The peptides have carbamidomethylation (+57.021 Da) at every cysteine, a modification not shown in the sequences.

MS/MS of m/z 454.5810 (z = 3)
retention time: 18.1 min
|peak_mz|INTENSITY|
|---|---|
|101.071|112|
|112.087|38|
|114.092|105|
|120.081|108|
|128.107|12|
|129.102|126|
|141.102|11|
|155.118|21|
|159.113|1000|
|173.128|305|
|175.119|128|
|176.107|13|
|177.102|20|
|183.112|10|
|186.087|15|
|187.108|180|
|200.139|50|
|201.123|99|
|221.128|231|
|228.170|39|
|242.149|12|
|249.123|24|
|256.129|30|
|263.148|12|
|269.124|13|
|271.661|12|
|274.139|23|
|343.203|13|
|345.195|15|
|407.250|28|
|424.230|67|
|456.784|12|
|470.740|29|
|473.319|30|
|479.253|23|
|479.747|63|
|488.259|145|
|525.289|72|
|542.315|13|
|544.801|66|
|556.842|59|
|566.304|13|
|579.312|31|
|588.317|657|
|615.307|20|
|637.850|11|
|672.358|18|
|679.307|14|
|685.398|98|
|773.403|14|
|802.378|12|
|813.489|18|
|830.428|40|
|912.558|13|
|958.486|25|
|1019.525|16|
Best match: SVSIQGTFPNRR
Confidence: 0.99
Elemental formula: C58H96N20O18; Monoisotopic mass: 1360.7211 Da; Precursor error: +0.0 ppm; Share of listed intensity explained: 76%; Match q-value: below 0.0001; Protein: Delta-aminolevulinic acid dehydratase (hemB, B6EHB2); Residues: 2-13; Taxon: Aliivibrio salmonicida; Observed mass: 1360.721 Da; Residues whose order the peaks leave open: G6-T7, P9-R11
Identified fragments: 101.07 = imm Q, 112.09 = imm R-NH3, 120.08 = imm F, 159.11 = a2, 173.13 = internal SI-CO, 175.12 = y1, 183.11 = internal SI-H2O, 186.09 = internal QG, 187.11 = b2, 201.12 = internal SI, 242.15 = internal IQ, 256.13 = b3-H2O, 263.15 = y4-NH3(2+), 271.66 = y4(2+), 274.14 = b3, 345.20 = y5(2+), 424.23 = y7(2+), 479.25 = y8-H2O(2+), 479.75 = y8-NH3(2+), 488.26 = y8(2+), 525.29 = y4-NH3, 542.32 = y4, 544.80 = y9(2+), 579.31 = y10-H2O(2+), 588.32 = y10(2+), 637.85 = y11(2+), 672.36 = y5-NH3, 773.40 = y6-NH3, 830.43 = y7-NH3, 958.49 = y8-NH3
Probably co-isolated: TFSIVKPDAVKR, charge 3, m/z 454.27; its peaks: 249.12 = b2, 473.32 = y4, 685.40 = y6, 813.49 = y7, 912.56 = y8

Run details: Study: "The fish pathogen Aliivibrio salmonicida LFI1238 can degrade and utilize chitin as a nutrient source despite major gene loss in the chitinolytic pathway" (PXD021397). The origin of the sample is Aliivibrio salmonicida LFI1238. Experimental condition: strain: LFI1238; medium: minimal medium with 1% beta-chitin as sole carbon source; time: mid-exponential phase. The peptides result from digestion with trypsin. Acquisition details: instrument Q Exactive, fragmentation HCD.